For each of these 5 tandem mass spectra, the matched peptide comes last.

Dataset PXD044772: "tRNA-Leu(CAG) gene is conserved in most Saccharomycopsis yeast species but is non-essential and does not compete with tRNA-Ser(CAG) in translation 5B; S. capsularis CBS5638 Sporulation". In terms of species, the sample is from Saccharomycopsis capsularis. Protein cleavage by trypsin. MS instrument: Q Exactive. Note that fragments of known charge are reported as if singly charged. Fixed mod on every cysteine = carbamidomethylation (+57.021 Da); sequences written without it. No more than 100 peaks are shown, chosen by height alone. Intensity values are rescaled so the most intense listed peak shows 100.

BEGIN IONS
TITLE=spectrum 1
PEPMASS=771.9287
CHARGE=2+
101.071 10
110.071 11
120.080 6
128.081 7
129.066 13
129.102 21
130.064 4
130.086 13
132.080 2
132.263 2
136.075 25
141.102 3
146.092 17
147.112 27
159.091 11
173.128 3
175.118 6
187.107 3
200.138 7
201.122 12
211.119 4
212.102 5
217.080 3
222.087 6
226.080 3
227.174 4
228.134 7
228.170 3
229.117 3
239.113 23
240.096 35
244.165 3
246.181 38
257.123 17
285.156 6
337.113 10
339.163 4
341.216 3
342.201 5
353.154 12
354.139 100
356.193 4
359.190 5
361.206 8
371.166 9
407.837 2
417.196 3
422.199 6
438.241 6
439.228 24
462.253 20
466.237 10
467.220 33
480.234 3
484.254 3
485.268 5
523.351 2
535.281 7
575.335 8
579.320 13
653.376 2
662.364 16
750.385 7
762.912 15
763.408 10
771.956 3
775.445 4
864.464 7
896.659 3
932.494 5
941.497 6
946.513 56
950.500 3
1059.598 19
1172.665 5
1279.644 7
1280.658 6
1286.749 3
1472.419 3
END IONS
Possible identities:
  QQNLLGNISITDVK: near certain, 99%
Formula: C66H115N19O23
Matched intensity: 71%
Labelled peaks: 354.139 (b3-NH3), 946.513 (y9), 246.181 (y2), 240.096 (b2-NH3), 467.220 (b4-NH3), 147.112 (y1), 239.113 (b2-H2O), 129.102 (y1-H2O), 462.253 (y4), 1059.598 (y10), 257.123 (b2), 662.364 (y6), 762.912 (p-H2O^2+), 579.320 (b5-H2O), 130.086 (y1-NH3), 353.154 (b3-H2O), 201.122 (int(IS)), 763.408 (p-H2O^2+ 13C), 101.071 (a1), 466.237 (b4-H2O), 371.166 (b3), 361.206 (y3), 575.335 (y5), 228.134 (int(NL)), 750.385 (b7-H2O), 200.138 (int(NL-CO)), 864.464 (b8-NH3), 1279.644 (b12-H2O), 285.156 (int(LGN)), 1280.658 (b12-H2O 13C), 356.193 (int(QNL)), 227.174 (int(LL)), 775.445 (y7), 341.216 (int(NLL)), 417.196 (int(SITD)), 228.170 (y2-H2O), 950.500 (b9-H2O), 173.128 (int(IS-CO)), 217.080 (int(TD)), 484.254 (b4)

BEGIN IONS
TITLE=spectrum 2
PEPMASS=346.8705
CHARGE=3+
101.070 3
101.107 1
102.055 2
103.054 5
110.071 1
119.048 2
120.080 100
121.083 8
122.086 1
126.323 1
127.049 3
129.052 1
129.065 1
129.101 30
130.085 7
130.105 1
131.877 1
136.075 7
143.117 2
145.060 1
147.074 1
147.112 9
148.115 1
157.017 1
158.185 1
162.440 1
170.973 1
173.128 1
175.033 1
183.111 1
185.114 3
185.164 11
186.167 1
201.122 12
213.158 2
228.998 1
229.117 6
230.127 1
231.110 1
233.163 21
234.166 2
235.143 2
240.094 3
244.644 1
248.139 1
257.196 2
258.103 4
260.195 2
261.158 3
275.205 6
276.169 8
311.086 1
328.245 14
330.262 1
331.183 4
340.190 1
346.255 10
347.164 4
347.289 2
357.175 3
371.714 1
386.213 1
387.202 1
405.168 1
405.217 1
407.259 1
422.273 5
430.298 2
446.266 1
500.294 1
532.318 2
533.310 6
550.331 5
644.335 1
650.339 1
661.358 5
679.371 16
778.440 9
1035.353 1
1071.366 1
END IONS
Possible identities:
  FIVEQFKK: near certain, 99%
Formula: C51H79N11O12
Matched intensity: 77%
Labelled peaks: 120.080 (immonium F), 129.101 (y1-H2O), 233.163 (a2), 679.371 (y5), 201.122 (int(VE-CO)), 185.164 (int(IV-CO)), 778.440 (y6), 147.112 (y1), 121.083 (immonium F 13C), 276.169 (int(FK)), 130.085 (y1-NH3), 275.205 (y2), 229.117 (int(VE)), 533.310 (y4-NH3), 661.358 (y5-H2O), 422.273 (y3), 550.331 (y4), 331.183 (y5-H2O^2+), 101.070 (immonium Q), 357.175 (int(VEQ)), 261.158 (b2), 102.055 (immonium E), 213.158 (int(IV)), 234.166 (a2 13C), 257.196 (y2-H2O), 532.318 (y4-H2O), 130.105 (y1-H2O 13C), 340.190 (y5^2+), 186.167 (int(IV-CO) 13C), 101.107 (immonium K), 446.266 (y7^2+), 148.115 (y1 13C), 122.086 (immonium F 13C2)

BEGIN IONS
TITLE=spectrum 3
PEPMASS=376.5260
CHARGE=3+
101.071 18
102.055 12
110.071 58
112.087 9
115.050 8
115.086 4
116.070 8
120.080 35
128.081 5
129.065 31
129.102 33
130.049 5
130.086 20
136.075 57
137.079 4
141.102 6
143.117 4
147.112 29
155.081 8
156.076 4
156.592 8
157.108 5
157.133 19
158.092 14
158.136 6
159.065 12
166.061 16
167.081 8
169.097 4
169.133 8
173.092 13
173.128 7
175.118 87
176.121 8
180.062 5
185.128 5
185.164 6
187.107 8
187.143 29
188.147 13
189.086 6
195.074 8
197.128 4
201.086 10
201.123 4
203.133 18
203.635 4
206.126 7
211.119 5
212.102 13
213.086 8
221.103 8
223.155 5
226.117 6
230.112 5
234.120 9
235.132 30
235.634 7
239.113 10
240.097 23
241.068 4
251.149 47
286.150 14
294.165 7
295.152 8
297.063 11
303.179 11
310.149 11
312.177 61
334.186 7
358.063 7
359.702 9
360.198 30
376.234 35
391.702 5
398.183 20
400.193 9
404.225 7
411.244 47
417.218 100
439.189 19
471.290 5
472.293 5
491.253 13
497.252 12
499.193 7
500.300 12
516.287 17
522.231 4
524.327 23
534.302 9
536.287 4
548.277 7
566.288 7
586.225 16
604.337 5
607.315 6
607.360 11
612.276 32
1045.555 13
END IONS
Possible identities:
  IHM[Oxidation]VDVGGQR: near certain, 99%
Formula: C46H78N16O15S
Matched intensity: 34%
Labelled peaks: 417.218 (y4), 175.118 (y1), 110.071 (immonium H), 251.149 (b2), 612.276 (b5), 360.198 (y3), 398.183 (b3), 101.071 (immonium Q), 516.287 (y5), 158.092 (y1-NH3), 286.150 (y2-NH3), 497.252 (b4), 303.179 (y2), 400.193 (y4-NH3), 112.087 (immonium R-NH3), 176.121 (y1 13C), 334.186 (b3-CH4SO), 499.193 (int(HM[Oxidation]VD)), 548.277 (b5-CH4SO), 157.108 (y1-H2O), 223.155 (a2)

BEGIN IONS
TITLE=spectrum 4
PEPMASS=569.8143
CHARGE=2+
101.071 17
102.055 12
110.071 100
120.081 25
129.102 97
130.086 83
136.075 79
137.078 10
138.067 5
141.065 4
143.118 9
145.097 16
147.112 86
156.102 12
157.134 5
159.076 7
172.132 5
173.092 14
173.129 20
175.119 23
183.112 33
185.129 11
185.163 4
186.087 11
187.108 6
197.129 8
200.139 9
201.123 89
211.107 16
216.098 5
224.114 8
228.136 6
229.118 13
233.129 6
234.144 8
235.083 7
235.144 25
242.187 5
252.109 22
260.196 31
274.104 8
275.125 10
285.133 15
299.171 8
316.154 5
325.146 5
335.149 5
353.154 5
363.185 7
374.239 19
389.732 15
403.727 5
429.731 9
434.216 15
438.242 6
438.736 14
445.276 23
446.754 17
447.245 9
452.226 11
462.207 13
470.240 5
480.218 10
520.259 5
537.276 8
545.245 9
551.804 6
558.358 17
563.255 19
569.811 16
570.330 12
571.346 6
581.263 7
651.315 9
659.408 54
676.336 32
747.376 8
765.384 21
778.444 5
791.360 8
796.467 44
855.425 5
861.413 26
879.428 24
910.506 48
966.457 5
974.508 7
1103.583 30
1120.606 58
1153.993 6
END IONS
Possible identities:
  EVNHTLANLK: near certain, 99%
Formula: C49H83N15O16
Matched intensity: 62%
Labelled peaks: 110.071 (immonium H), 129.102 (y1-H2O), 201.123 (a2), 147.112 (y1), 130.086 (y1-NH3), 659.408 (y6), 910.506 (y8), 796.467 (y7), 676.336 (b6-H2O), 260.196 (y2), 861.413 (b8-H2O), 879.428 (b8), 445.276 (y4), 252.109 (int(NH)), 765.384 (b7), 563.255 (b5-H2O), 374.239 (y3), 558.358 (y5), 446.754 (y8-H2O^2+), 569.811 (p^2+), 211.107 (b2-H2O), 389.732 (y7-H2O^2+), 462.207 (b4-H2O), 229.118 (b2), 102.055 (a1), 186.087 (int(AN)), 452.226 (a4), 185.129 (int(LA)), 480.218 (b4), 447.245 (y8-NH3^2+), 299.171 (int(LAN)), 747.376 (b7-H2O), 224.114 (int(NH-CO)), 581.263 (b5), 974.508 (b9-H2O), 325.146 (b3-H2O), 353.154 (int(NHT)), 242.187 (y2-H2O), 157.134 (int(LA-CO))

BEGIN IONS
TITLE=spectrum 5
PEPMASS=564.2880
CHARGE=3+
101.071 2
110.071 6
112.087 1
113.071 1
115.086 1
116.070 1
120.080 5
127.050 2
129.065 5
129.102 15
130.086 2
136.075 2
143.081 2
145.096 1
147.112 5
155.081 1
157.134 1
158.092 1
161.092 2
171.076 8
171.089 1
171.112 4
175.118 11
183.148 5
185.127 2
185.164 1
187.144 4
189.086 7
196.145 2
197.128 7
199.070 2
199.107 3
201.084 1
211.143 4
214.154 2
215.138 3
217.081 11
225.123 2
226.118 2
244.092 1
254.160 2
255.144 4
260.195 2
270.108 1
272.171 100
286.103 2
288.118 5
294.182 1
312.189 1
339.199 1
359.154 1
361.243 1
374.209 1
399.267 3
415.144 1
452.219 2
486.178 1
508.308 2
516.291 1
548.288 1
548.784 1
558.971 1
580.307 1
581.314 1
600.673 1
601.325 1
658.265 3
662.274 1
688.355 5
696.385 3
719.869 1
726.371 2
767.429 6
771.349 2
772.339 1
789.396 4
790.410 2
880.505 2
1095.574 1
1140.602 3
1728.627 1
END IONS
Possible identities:
  TDSEAATLLTSTIDPR: very likely, 90%
Formula: C70H119N19O29
Matched intensity: 58%
Labelled peaks: 272.171 (y2), 175.118 (y1), 217.081 (b2), 189.086 (a2), 197.128 (int(TL-H2O)), 688.355 (y6), 288.118 (int(SEA)), 789.396 (y7), 255.144 (y2-NH3), 187.144 (int(TL-CO)), 658.265 (b7-H2O), 215.138 (int(TL)), 771.349 (b8-H2O), 143.081 (int(AA)), 286.103 (b3-H2O), 254.160 (y2-H2O), 199.070 (b2-H2O), 115.086 (int(AA-CO)), 359.154 (int(SEAA)), 415.144 (b4-H2O), 270.108 (int(SEA-H2O)), 486.178 (b5-H2O), 201.084 (int(EA)), 601.325 (y5), 158.092 (y1-NH3), 112.087 (immonium R-NH3)